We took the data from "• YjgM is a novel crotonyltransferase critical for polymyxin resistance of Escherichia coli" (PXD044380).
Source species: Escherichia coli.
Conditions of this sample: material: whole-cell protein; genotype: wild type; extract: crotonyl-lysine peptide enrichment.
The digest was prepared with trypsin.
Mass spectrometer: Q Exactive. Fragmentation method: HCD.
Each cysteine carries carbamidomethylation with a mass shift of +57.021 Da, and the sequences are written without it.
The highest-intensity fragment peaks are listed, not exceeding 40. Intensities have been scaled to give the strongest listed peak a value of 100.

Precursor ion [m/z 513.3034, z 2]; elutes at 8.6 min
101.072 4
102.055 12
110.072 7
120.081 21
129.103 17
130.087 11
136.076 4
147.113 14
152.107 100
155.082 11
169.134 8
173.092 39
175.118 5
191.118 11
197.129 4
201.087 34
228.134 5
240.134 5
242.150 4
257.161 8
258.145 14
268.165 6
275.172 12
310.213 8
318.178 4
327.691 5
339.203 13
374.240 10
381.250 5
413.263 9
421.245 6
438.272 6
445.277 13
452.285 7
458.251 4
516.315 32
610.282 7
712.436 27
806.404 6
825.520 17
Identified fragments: 147.113 -> y1+ +K; 275.172 -> y2+ +Q; 374.240 -> y3+ +V; 445.277 -> y4+ +A; 516.315 -> y5+ +A; 712.436 -> y6+ +K(+68.03); 825.520 -> y7+ +I; 413.263 -> y7++; 201.087 -> b2+ +AE; 129.103 -> y1-H2O+; 130.087 -> y1-NH3+; 257.161 -> y2-H2O+; 258.145 -> y2-NH3+; 318.178 -> b6-NH3++; 173.092 -> a2+; 228.134 -> internal VQ; 242.150 -> internal AAV; 268.165 -> internal K(+68.03)A; 310.213 -> internal IK(+68.03); 339.203 -> internal K(+68.03)AA; 381.250 -> internal IK(+68.03)A; 438.272 -> internal K(+68.03)AAV; 452.285 -> internal IK(+68.03)AA; 101.072 -> imm Q; 102.055 -> imm E
Call: AEIK(+68.03)AAVQK [confident, 99%]
Calculated mass: 1024.5917 Da
Precursor error: +0.5 ppm
Share of listed intensity explained: 62%
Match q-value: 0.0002
From protein: Large ribosomal subunit protein uL23 (rplW, P0ADZ2)
Species: Escherichia coli
Order taken from the database: A1-E2